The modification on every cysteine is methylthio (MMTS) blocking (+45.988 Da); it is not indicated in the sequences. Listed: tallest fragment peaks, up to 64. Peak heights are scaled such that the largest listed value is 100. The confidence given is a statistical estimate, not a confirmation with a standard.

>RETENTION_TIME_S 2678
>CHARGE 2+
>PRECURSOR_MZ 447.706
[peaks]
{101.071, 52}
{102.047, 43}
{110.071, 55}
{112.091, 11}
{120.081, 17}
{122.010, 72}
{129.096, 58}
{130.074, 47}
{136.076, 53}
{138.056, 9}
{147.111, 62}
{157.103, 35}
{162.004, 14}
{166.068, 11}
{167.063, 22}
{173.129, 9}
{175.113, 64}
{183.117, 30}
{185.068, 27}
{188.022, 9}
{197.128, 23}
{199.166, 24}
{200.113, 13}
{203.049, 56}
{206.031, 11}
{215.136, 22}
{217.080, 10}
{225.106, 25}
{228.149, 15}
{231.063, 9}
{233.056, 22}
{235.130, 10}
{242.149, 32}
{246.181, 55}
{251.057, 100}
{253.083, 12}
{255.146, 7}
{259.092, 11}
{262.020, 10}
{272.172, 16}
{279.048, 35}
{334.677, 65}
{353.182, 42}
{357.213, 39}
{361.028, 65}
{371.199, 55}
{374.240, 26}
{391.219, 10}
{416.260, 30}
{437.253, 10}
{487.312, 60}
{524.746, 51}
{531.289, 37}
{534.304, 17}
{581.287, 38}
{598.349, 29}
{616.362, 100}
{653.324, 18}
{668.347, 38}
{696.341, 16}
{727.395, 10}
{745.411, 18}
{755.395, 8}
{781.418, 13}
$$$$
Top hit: CEELQVK
Confidence: 95%
Mods: only the fixed ones | Theoretical neutral mass: 893.3987 Da | Explained intensity: 30% | Bonds covered: 5 of 6 | Specificity: one end was not made by the enzyme
Assigned peaks: 147.111 (y1 +K); 246.181 (y2 +V); 374.240 (y3 +Q); 616.362 (y5 +EL); 745.411 (y6 +E); 279.048 (b2 +CE); 357.213 (y3-NH3); 598.349 (y5-H2O); 727.395 (y6-H2O); 122.010 (a1); 251.057 (a2); 101.071 (imm. Q)

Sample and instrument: Sample source (organism): Gallus gallus. Sample conditions: strain: specific-pathogen-free White Leghorn; material: spleen; time: 4 days post-infection. Protease used: trypsin. MS instrument: Q Exactive.